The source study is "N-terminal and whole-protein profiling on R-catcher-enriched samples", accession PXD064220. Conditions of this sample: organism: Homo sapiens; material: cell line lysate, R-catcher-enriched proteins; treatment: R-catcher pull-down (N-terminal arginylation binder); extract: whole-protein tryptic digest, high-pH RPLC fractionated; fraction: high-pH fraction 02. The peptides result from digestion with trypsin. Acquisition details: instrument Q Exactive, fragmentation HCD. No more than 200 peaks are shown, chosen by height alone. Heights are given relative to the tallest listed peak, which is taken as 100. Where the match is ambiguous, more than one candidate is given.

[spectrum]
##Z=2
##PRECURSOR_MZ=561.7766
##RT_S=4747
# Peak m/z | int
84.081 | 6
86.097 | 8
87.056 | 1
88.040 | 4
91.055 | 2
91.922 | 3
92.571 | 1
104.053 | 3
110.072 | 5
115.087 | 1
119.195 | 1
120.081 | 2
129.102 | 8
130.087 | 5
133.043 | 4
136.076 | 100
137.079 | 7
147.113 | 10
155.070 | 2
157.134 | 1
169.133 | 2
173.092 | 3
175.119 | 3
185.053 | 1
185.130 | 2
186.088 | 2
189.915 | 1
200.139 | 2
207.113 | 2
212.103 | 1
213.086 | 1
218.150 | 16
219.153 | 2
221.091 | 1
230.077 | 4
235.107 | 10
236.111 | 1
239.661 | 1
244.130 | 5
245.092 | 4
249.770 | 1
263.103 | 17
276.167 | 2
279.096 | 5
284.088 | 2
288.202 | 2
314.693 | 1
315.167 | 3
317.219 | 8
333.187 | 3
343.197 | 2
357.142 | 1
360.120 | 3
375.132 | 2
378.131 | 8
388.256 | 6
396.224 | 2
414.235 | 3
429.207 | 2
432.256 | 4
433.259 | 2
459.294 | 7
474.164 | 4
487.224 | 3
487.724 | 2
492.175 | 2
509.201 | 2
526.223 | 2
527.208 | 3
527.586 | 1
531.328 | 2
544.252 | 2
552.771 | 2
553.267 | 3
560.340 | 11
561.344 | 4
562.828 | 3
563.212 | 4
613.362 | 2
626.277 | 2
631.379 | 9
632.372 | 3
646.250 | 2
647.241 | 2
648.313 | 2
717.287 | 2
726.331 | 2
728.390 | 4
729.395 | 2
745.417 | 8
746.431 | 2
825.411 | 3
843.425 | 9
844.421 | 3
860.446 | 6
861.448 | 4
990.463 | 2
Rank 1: [+27.9949]-AYDNATAAVAK (70%)
Identified fragments:
84.081	Imm-K-NH3
87.056	Imm-N
88.040	Imm-D
129.102	y1-H2O
130.087	y1-NH3
136.076	Imm-Y
137.079	Imm-Y isotope
147.113	y1
173.092	internal-AT
186.088	internal-NA
200.139	y2-H2O
218.150	y2
219.153	y2 isotope
230.077	internal-DN
235.107	a2
236.111	a2 isotope
244.130	internal-ATA
245.092	b2-H2O
263.103	b2
279.096	internal-YD
315.167	internal-ATAA
317.219	y3
343.197	internal-TAAV
360.120	b3-H2O
378.131	b3
388.256	y4
459.294	y5
474.164	b4-H2O
492.175	b4
552.771	parent-H2O 2+
553.267	parent-NH3 2+
613.362	y7-H2O
631.379	y7
646.250	b6-H2O
717.287	b7-H2O
728.390	y8-NH3
729.395	y8-NH3 isotope
745.417	y8
843.425	y9-NH3
844.421	y9-NH3 isotope
860.446	y9
861.448	y9 isotope